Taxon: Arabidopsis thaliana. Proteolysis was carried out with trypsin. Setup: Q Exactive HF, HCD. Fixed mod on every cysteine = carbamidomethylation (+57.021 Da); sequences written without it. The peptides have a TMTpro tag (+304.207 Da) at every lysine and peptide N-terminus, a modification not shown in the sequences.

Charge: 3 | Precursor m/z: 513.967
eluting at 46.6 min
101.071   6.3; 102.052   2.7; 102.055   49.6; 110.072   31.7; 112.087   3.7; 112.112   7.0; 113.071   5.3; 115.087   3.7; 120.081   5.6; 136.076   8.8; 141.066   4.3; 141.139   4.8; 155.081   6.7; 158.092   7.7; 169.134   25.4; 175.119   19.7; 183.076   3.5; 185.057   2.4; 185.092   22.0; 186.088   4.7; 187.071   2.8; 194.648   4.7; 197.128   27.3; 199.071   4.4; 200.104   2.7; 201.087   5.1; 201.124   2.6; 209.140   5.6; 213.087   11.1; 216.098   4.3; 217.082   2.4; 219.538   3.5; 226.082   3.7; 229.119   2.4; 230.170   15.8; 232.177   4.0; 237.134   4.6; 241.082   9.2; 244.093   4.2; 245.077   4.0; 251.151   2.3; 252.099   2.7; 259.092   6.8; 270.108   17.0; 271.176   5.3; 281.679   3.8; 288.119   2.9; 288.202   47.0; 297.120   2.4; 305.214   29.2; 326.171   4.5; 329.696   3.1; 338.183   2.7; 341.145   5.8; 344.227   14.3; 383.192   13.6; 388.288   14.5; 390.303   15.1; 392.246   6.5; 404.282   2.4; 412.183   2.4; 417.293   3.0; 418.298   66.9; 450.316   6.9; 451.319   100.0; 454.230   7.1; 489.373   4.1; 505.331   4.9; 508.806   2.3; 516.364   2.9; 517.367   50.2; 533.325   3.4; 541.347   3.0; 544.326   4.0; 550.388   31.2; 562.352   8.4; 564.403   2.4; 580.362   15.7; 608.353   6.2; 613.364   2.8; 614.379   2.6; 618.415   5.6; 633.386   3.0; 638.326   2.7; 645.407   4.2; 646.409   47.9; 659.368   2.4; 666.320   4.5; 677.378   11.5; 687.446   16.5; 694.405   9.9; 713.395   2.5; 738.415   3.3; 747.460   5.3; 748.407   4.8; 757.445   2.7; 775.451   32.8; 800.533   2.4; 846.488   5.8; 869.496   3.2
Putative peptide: LVEEANEK
Estimated probability: 0.99
Other possibilities: -
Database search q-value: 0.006
Stretches of unproven order: none
What each peak is:
y1: 451.319
y2: 580.362
y3: 694.405
b1: 418.298
b2: 517.367
b3: 646.409
b4: 775.451
b5: 846.488
y2-18: 562.352
y2-18(2+): 281.679
y3-17: 677.378
b4-18: 757.445
a1: 390.303
a2: 489.373
a3: 618.415
a4: 747.460
E immonium: 102.055
intact tag: 305.214